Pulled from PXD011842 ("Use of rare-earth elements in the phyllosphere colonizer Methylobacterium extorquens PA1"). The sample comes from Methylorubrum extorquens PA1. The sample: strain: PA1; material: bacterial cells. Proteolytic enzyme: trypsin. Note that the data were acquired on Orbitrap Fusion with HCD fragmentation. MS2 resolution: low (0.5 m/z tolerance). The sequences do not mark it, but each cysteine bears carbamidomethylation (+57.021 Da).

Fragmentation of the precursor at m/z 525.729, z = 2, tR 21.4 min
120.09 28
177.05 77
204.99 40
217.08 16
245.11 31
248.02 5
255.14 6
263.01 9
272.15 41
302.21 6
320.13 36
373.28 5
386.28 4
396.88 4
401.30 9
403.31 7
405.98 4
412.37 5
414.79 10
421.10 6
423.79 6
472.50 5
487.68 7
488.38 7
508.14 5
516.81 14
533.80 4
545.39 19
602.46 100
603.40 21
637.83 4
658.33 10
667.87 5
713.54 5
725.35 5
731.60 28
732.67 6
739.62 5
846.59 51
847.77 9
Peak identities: 272.15 y2; 401.30 y3; 545.39 y5; 602.46 y6; 731.60 y7; 846.59 y8; 423.79 y8^2; 204.99 b2; 320.13 b3; 255.14 y2-NH3; 713.54 y7-H2O; 414.79 y8-H2O^2; 302.21 b3-H2O; 177.05 a2; 516.81 prec-H2O^2; 120.09 imm(F); 603.40 y6 isotope; 732.67 y7 isotope; 847.77 y8 isotope
Proposed peptides:
- GFDEGGSEPR [almost certain]
PTMs: none
Chemical formula: C43H63N13O18
Explained intensity: 77%
Bonds covered: 6 of 9
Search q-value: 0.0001
Order taken from the database: G1-F2, G6-S7, P9-R10